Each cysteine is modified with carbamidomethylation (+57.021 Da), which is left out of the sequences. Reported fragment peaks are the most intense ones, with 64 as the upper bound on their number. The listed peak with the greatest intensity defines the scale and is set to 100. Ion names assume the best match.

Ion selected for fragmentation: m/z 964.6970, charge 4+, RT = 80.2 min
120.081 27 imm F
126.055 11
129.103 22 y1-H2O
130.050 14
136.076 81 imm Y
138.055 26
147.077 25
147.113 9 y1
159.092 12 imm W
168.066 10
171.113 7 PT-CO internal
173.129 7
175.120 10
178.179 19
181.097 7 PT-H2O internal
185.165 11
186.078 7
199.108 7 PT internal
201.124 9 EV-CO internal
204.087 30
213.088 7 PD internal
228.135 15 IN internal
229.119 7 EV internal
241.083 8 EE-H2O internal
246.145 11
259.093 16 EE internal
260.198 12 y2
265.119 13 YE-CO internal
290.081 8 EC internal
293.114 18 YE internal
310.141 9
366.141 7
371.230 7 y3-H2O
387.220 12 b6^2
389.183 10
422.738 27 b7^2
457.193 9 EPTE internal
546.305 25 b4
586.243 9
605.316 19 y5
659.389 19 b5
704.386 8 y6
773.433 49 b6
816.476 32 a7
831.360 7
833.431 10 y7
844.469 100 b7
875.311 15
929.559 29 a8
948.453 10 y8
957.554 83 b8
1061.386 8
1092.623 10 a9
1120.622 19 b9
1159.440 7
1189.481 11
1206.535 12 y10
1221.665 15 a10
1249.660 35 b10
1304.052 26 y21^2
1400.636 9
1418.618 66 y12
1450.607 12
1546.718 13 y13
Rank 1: RFEIINAIYEPTEEECEWKPDEEDEVSEELK
Chance of being right: 99%
PTMs: only the fixed ones; Chemical formula: C168H251N39O63S; Theoretical neutral mass: 3854.7357 Da; Matched intensity: 76%; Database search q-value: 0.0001; Protein match: Nucleosome assembly protein 1-like 1 (Nap1l1, P28656); Residues: 117-147; Measured neutral mass: 3854.759 Da

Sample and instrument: The study develops StrucGP, an algorithm for interpreting site-specific N-glycan structures on intact glycopeptides from tandem mass spectra. Intact glycopeptides from mouse brain, Drosophila cells and a mixture of four standard glycoproteins were analysed, using different combinations of desalting and enrichment columns and exoglycosidase digestions (sialidase, fucosidase, hexosaminidase, galactosidase) to validate the structure assignments. The sample: organism: Mus musculus; material: brain; treatment: hexosaminidase. Proteins were digested with trypsin. MS2 spectra: HCD, acquired on Orbitrap Fusion Lumos.